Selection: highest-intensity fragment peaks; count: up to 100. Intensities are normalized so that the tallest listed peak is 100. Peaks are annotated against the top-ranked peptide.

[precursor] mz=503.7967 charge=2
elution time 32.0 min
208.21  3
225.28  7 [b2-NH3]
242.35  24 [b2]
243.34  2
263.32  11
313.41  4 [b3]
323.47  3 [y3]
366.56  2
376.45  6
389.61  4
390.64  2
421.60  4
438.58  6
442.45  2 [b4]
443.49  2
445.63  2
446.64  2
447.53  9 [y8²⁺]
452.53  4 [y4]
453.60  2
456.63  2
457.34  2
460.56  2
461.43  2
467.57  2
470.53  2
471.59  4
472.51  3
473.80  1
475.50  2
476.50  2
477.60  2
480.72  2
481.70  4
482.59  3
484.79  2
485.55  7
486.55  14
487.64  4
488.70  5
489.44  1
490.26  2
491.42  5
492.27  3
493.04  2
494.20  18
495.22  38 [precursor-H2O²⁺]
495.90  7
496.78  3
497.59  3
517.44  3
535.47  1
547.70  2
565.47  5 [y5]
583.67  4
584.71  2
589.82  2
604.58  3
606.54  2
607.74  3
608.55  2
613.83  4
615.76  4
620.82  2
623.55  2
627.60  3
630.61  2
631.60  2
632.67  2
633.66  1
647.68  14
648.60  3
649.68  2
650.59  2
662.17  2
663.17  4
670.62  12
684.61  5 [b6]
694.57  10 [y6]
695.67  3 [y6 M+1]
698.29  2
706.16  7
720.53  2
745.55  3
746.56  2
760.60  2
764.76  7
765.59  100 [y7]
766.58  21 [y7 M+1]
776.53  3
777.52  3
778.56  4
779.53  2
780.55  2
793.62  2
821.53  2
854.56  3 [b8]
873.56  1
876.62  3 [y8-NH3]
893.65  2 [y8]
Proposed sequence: LQAEIEGLK[+6.0201] 0.99
Mods: a heavy SILAC label on K9 | Formula: C38[13C]6H77N11O15 | Explained intensity: 46% | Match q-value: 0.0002 | From protein: Keratin, type II cytoskeletal 8 (KRT8, P05787) | Location: 317-325 | Observed mass: 1005.579 Da

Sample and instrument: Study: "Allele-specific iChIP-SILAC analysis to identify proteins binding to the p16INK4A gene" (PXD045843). The sample was prepared from Homo sapiens. Sample details: strain: HCT116; material: cells; treatment: anti-FLAG immunoprecipitation (iChIP of p16INK4A locus). Enzymatic digestion was performed using trypsin. Which instrument and fragmentation? LTQ Orbitrap Velos and CID. The fragment scans are low resolution (about ±0.5 m/z).